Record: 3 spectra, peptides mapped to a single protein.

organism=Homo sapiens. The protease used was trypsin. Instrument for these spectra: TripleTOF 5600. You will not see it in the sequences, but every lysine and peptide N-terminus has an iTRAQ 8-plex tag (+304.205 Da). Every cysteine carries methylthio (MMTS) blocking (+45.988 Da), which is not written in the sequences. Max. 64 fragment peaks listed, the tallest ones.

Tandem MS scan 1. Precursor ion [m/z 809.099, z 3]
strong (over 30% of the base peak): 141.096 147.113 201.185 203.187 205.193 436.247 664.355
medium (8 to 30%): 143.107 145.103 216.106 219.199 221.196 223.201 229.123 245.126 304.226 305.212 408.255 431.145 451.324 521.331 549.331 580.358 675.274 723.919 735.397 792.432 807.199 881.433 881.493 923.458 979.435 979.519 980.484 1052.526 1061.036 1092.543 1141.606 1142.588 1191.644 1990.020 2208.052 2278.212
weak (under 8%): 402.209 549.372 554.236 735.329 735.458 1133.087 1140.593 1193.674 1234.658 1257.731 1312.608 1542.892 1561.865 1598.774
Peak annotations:
- 451.324: y(1) +K
- 580.358: y(2) +E
- 792.432: y(4) +PD
- 1234.658: y(8)
- 723.919: y(10)++ +IV
- 1561.865: y(11) +D
- 1990.020: y(15)
- 436.247: b(1) +M
- 549.331: b(2) +L
- 664.355: b(3) +D
- 735.397: b(4) +A
- 1092.543: b(7) +EDI
- 923.458: b(14)++
- 408.255: a(1)
- 521.331: a(2)
- 305.212: cleaved tag
Sequence: MLDAEDIVNTARPDEK (almost certain)

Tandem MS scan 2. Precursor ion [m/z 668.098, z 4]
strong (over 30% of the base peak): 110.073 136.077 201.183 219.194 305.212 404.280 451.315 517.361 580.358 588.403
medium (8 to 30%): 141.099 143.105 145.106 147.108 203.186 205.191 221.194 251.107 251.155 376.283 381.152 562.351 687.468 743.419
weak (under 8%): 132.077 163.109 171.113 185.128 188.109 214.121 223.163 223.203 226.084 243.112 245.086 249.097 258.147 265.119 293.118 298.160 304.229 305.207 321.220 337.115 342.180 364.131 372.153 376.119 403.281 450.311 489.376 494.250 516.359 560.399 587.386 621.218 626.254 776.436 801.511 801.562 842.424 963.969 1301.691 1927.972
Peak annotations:
- 451.315: y(1) +K
- 580.358: y(2) +E
- 743.419: y(3) +Y
- 494.250: y(5)++ +ED
- 404.280: b(1) +V
- 517.361: b(2) +L
- 588.403: b(3) +A
- 687.468: b(4) +V
- 801.511: b(5) +N
- 1301.691: b(9)
- 776.436: b(11)++ +HL
- 963.969: b(14)++ +MED
- 562.351: y(2)-H2O
- 376.283: a(1)
- 489.376: a(2)
- 560.399: a(3)
- 171.113: internal AV
- 185.128: internal LA
- 381.152: internal NEH
- 110.073: immonium H
- 136.077: immonium Y
- 305.212: cleaved tag
Sequence: VLAVNQENEHLMEDYEK (almost certain)

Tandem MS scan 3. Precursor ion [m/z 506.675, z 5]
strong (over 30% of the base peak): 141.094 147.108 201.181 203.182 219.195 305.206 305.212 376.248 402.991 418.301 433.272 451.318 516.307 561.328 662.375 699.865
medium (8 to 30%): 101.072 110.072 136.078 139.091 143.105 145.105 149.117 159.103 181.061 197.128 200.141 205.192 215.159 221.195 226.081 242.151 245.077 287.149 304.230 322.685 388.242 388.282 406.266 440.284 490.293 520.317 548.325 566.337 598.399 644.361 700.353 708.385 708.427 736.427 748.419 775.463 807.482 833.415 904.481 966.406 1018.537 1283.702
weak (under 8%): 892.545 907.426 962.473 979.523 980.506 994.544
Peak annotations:
- 451.318: y(1) +K
- 892.545: y(5)
- 520.317: y(6)++ +F
- 1283.702: y(8) +ED
- 699.865: y(9)++ +D
- 376.248: b(1) +A
- 433.272: b(2) +G
- 662.375: b(4) +TQ
- 775.463: b(5) +I
- 1018.537: b(7) +EN
- 516.307: b(3)-H2O
- 644.361: b(4)-H2O
- 101.072: immonium Q
- 305.212: cleaved tag
Sequence: AGTQIENIDEDFRDGLK (almost certain)

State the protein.
Alpha-actinin-4 (ACTN4, O43707).

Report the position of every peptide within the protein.
AGTQIENIDEDFRDGLK (67-83), MLDAEDIVNTARPDEK (240-255), VLAVNQENEHLMEDYEK (284-300).

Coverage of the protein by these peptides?
Of the 911 residues in the protein, the peptides cover 50, or 5%.